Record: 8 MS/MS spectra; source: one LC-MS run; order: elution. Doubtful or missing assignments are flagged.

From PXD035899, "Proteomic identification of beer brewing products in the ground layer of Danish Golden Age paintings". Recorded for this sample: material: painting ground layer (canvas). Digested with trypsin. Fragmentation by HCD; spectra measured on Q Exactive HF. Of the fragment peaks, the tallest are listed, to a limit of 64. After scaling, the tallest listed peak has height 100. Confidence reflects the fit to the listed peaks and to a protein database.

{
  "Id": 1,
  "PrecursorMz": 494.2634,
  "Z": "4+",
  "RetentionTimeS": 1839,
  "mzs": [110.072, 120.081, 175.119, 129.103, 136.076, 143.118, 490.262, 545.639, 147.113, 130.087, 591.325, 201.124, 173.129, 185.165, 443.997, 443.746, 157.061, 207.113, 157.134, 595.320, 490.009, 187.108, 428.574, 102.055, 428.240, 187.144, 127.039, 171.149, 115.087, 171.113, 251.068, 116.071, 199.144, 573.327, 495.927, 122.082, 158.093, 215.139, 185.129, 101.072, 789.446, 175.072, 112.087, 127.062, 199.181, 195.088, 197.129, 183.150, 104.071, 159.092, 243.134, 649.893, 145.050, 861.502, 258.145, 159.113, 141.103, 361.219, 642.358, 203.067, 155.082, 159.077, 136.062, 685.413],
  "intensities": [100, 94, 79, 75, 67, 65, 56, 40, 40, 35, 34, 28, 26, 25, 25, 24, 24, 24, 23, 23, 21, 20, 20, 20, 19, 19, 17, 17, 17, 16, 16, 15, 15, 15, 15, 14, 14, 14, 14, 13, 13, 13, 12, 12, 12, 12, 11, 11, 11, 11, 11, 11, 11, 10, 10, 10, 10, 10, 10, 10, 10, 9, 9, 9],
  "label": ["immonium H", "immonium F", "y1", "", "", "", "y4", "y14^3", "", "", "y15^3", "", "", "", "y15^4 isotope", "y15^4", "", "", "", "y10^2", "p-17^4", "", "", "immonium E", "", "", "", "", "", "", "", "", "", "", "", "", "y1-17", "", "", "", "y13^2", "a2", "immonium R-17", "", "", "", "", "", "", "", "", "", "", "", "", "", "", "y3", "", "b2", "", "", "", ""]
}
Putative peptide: SDHGFVK(me)ALRPFDEVSR
Confidence: 35%

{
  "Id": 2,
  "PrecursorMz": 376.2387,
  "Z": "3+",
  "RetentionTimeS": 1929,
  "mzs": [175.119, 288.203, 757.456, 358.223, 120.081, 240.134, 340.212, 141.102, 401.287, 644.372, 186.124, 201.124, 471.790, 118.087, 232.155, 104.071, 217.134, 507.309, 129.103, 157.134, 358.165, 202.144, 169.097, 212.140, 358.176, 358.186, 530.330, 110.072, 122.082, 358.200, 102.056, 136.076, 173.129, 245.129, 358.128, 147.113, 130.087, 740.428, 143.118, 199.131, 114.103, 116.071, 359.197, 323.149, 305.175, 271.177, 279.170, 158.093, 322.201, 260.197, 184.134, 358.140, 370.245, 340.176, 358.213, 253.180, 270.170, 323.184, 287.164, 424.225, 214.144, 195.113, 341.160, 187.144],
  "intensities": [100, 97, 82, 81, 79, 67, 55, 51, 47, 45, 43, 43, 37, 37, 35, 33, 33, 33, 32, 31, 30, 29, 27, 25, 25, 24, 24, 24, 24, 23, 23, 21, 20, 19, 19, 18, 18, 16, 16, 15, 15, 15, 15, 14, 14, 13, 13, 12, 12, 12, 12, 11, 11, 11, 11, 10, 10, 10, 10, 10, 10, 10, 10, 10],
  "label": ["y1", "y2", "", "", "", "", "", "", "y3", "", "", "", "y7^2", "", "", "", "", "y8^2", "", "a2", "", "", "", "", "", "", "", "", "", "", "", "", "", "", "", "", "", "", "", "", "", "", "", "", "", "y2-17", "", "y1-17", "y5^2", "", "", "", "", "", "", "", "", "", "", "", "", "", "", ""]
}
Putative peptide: LAK(cm)LNQLLR
Confidence: 70%

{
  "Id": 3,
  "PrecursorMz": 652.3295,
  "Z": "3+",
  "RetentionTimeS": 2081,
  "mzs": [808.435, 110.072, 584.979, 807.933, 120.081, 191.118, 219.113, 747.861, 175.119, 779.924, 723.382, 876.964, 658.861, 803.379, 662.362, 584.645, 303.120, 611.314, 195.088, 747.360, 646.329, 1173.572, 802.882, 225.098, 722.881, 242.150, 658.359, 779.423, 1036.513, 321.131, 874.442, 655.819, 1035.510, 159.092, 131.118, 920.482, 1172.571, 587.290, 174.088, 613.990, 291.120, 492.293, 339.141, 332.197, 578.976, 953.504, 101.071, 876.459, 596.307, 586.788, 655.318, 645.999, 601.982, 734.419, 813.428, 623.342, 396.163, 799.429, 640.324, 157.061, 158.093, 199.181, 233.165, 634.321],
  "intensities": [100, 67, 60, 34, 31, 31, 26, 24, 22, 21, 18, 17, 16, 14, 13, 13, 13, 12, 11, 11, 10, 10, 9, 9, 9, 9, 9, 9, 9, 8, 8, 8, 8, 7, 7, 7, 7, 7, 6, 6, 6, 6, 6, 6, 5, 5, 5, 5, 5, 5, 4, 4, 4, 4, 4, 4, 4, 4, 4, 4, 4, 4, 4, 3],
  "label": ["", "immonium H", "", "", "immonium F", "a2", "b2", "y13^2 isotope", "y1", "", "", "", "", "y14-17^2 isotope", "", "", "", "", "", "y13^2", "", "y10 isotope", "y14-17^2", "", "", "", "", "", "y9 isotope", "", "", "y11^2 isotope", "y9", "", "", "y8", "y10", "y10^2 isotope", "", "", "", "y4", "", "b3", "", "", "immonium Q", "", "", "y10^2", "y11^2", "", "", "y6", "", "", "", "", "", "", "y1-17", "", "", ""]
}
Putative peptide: AFLQPSHHDADEIAFVR picked at isotope +2
Confidence: 95%
Modified residues: none; Share of listed intensity explained: 39%; Cleavages seen: 10 of 16; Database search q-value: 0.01; Stretches of unproven order: A1-F2, P5-S6, A10-D11, E12-I13, A14-V16

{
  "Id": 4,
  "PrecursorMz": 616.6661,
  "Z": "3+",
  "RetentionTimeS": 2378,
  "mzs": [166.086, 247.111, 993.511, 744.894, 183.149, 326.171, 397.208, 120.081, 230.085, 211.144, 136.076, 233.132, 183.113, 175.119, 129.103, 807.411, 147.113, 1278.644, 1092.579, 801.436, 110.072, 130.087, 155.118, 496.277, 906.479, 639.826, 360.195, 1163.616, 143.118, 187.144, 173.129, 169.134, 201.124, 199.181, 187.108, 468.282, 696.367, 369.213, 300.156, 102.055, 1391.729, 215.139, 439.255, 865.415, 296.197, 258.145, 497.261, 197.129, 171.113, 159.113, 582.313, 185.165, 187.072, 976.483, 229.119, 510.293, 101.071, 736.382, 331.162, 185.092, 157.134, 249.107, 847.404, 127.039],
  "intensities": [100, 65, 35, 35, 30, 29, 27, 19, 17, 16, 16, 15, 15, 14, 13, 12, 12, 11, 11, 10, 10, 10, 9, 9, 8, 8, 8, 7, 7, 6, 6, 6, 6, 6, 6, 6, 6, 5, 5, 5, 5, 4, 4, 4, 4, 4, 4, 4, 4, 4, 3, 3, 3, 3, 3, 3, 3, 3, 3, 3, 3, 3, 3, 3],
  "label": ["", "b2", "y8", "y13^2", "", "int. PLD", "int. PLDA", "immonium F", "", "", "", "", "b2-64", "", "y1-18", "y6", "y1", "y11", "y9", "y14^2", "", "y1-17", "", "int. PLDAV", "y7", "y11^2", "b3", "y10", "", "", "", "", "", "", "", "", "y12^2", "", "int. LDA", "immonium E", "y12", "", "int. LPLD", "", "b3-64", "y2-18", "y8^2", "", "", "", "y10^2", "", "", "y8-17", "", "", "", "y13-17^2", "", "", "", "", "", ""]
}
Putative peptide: VM(ox)LPLDAVSVNNRFEK
Confidence: 99%
Modified residues: oxidation on M2; Share of listed intensity explained: 54%; Cleavages seen: 10 of 15; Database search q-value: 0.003; Stretches of unproven order: V1-M2, N11-E15

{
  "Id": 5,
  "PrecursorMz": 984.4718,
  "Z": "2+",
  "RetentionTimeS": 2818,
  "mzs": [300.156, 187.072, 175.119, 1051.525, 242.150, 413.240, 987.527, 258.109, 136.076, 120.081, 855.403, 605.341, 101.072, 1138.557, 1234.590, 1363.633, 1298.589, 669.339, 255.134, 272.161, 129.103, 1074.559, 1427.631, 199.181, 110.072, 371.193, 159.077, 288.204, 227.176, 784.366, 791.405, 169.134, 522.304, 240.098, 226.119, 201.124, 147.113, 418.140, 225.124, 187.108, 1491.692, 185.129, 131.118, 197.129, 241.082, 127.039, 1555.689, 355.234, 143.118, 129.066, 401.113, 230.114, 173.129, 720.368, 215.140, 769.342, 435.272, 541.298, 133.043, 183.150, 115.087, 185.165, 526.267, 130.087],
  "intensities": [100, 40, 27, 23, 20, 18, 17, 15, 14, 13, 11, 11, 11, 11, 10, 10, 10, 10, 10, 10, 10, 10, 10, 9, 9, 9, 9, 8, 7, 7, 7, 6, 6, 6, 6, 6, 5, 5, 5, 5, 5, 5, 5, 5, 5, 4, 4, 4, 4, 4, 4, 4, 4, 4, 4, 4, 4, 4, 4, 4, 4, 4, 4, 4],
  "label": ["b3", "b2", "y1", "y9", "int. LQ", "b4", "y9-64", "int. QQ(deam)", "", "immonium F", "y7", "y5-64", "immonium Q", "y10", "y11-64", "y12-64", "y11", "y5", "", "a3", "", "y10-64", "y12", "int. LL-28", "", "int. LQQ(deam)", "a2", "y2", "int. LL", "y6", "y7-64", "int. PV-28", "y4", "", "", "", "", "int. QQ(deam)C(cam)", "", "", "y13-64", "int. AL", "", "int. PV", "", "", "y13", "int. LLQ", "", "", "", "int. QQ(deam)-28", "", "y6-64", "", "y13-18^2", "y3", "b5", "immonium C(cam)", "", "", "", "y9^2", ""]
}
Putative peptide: DALLQQ(deam)C(cam)SPVADM(ox)SFLR
Confidence: 90%
Modified residues: deamidation on Q6, carbamidomethylation on C7 and oxidation on M13; Share of listed intensity explained: 80%; Cleavages seen: 14 of 16; Stretches of unproven order: D1-A2, P9-V10

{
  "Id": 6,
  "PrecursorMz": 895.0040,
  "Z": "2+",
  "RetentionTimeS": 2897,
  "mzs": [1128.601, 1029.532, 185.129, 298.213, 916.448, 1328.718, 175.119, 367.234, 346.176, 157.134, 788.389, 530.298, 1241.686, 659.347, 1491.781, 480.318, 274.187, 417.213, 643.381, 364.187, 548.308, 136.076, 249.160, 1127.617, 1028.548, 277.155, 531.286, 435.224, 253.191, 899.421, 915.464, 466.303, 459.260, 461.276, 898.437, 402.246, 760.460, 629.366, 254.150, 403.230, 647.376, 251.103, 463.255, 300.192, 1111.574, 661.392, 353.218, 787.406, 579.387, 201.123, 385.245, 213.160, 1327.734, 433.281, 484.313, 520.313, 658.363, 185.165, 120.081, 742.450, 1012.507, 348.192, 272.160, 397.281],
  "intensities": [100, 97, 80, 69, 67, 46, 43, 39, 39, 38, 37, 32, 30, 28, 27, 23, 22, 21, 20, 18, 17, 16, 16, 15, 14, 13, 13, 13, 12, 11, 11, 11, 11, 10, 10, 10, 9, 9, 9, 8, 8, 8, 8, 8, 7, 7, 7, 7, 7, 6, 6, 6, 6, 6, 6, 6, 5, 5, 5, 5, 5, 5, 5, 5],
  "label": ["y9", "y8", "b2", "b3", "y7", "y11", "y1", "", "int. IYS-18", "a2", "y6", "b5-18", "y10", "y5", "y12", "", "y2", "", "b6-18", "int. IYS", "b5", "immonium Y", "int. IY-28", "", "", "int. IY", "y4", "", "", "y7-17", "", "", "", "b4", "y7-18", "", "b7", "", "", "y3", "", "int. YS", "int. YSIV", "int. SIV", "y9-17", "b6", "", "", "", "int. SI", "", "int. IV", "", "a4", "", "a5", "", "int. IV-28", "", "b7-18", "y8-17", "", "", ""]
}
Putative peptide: AIIYSIVLQEQQQ(deam)VR
Confidence: 55%
Alternatives: AIIYSIVLQEQQ(deam)QVR - 40%

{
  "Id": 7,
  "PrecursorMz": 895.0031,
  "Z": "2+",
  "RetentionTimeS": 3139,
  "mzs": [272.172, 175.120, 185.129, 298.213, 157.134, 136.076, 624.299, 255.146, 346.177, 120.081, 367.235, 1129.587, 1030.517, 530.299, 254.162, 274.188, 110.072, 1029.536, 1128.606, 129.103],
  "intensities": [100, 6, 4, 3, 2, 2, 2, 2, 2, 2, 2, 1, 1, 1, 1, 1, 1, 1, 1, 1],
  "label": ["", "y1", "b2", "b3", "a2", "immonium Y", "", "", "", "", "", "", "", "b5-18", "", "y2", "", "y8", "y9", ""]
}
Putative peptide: AIIYSIVLQEQQQ(deam)VR
Confidence: 35%
Alternatives: AIIYSIVLQEQQ(deam)QVR - 30%; AIIYSIVLQ(deam)EQQQVR - 10%; AIIYSIVLQEQ(deam)QQVR - 10%

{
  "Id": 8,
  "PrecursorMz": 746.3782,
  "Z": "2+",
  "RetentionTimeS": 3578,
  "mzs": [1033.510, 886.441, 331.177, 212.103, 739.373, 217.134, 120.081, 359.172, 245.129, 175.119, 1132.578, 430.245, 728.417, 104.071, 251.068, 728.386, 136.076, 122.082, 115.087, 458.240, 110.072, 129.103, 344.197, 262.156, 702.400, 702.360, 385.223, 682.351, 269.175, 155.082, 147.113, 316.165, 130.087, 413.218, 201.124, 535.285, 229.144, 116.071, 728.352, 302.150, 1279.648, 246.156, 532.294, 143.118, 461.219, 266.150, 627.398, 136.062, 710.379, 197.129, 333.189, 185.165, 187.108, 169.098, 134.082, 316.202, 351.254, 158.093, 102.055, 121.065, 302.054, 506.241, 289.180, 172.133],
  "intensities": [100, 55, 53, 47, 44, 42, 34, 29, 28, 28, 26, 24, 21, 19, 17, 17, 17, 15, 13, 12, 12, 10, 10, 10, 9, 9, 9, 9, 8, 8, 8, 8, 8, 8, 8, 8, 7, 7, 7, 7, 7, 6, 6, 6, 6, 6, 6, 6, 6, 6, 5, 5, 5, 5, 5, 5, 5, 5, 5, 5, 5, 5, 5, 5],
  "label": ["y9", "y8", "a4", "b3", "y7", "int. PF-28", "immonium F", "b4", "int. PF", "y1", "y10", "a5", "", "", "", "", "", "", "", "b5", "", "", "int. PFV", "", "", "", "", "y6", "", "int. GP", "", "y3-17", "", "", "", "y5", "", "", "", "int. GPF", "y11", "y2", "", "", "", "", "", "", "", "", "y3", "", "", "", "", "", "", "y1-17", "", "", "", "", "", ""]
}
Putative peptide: GGPFVFFGFTTSAR picked at isotope +1
Confidence: 99%
Modified residues: none; Share of listed intensity explained: 63%; Cleavages seen: 10 of 13; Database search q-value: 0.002; Stretches of unproven order: G1-P3